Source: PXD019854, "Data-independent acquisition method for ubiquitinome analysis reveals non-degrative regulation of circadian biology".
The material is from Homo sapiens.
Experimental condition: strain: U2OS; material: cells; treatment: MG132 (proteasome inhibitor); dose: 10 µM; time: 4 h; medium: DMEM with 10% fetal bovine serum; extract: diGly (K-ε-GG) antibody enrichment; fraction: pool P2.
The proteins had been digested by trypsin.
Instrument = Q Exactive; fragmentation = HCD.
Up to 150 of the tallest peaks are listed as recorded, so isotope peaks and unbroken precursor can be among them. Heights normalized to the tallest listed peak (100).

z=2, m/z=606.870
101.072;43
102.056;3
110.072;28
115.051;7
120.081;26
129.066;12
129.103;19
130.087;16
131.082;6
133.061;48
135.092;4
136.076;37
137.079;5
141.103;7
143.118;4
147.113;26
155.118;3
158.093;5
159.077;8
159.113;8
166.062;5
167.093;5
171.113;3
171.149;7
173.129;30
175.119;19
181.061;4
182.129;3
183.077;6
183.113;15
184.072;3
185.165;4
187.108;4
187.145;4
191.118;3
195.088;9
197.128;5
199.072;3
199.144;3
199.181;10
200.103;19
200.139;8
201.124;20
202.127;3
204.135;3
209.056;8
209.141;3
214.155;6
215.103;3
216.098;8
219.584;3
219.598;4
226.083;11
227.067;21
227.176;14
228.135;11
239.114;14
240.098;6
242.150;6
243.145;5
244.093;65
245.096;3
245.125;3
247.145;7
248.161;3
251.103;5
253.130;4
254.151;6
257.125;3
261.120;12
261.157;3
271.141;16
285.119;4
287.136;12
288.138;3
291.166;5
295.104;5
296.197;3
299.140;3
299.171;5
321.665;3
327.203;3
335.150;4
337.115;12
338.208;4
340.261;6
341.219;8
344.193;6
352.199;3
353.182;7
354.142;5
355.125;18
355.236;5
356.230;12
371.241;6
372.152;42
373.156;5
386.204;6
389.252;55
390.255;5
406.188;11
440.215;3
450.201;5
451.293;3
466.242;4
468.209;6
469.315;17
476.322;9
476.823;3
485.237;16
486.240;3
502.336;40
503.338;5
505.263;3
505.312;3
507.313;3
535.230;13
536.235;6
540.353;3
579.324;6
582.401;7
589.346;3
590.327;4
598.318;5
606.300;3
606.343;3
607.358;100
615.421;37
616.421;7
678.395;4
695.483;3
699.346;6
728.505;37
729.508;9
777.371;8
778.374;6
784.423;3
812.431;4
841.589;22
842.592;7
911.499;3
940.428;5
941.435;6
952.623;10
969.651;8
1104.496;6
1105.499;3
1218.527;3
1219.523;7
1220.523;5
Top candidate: DQQLLLLK[GG]K
Confidence: 0.99
Not ruled out: n/a
Elemental formula: C54H97N15O16
Calculated mass: 1211.7238 Da
Intensity explained: 39%
Bond coverage: 7 of 8
From protein: Acyl-CoA:lysophosphatidylglycerol acyltransferase 1 (LPGAT1, Q92604)
Protein positions: 157-165
Taxon: Homo sapiens
Fragment ions: 244.093 b2, 389.252 y2, 101.072 imm Q, 372.152 b3, 502.336 y3, 728.505 y5, 615.421 y4, 147.113 y1, 841.589 y6, 227.067 b2-NH3, 129.103 y1-H2O, 355.125 b3-NH3, 469.315 internal LLK[GG], 130.087 y1-NH3, 485.237 b4, 226.083 b2-H2O, 952.623 y7-NH3, 729.508 y5+i, 216.098 a2, 969.651 y7, 842.592 y6+i, 582.401 internal LLLK[GG], 616.421 y4+i, 371.241 y2-H2O, 340.261 internal LLL, 468.209 b4-NH3, 598.318 b5, 390.255 y2+i, 503.338 y3+i, 354.142 b3-H2O, 373.156 b3+i, 355.236 internal QLL, 245.096 b2+i, 486.240 b4+i